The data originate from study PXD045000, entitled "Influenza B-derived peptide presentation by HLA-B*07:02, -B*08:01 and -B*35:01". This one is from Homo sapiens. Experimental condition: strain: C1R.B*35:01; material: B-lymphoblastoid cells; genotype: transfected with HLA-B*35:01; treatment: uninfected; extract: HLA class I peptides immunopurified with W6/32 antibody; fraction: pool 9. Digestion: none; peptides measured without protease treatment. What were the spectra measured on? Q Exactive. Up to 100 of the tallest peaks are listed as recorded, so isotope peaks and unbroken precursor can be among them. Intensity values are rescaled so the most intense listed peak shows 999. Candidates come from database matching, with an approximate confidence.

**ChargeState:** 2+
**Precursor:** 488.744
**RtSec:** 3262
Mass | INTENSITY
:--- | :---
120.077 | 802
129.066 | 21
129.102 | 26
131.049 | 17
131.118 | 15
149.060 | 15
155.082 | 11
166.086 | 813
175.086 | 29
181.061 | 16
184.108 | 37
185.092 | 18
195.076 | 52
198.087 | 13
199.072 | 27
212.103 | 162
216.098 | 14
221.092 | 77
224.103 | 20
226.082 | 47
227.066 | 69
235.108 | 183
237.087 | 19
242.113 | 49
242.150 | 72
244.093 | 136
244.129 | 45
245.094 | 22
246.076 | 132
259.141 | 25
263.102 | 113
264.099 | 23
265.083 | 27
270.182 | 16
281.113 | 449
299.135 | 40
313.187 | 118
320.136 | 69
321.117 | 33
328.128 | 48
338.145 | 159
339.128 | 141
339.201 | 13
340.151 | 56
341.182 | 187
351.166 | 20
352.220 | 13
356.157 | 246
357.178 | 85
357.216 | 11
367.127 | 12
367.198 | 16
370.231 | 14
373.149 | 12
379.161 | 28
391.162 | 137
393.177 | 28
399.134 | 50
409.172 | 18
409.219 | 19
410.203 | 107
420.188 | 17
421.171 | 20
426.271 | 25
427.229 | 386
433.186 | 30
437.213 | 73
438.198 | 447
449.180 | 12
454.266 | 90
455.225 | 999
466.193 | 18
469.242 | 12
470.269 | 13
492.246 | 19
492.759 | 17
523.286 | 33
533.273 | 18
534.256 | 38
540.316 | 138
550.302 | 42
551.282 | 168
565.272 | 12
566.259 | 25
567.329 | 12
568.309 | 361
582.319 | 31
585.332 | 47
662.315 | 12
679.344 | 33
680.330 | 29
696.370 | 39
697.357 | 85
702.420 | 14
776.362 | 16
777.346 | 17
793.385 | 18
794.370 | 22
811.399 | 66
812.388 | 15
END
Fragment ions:
455.225,b5
166.086,y1
281.113,y2
438.198,b5-NH3
427.229,a5
568.309,b6
356.157,b4
341.182,internal PSGV
551.282,b6-NH3
212.103,b2
338.145,b4-H2O
339.128,b4-NH3
540.316,a6
391.162,y3-H2O
244.093,internal QD
263.102,y2-H2O
454.266,internal PSGVI
357.178,internal IQD
437.213,b5-H2O
242.150,internal IQ
811.399,b8
195.076,b2-NH3
242.113,internal PSG
244.129,internal SGV
550.302,b6-H2O
299.135,b3
696.370,b7
184.108,a2
679.344,b7-NH3
245.094,internal QD M+1
794.370,b8-NH3
224.103,internal PSG-H2O
185.092,internal PS
793.385,b8-H2O
409.172,y3
270.182,internal GVI
216.098,internal QD-CO
357.216,internal SGVI
Assignment: NPSGVIQDF
Match confidence: 99%
Modifications: none
Theoretical neutral mass: 975.4662 Da
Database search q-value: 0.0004
Organism: Homo sapiens
Observed mass: 975.473 Da
Order not fixed by the main ion series: N1-P2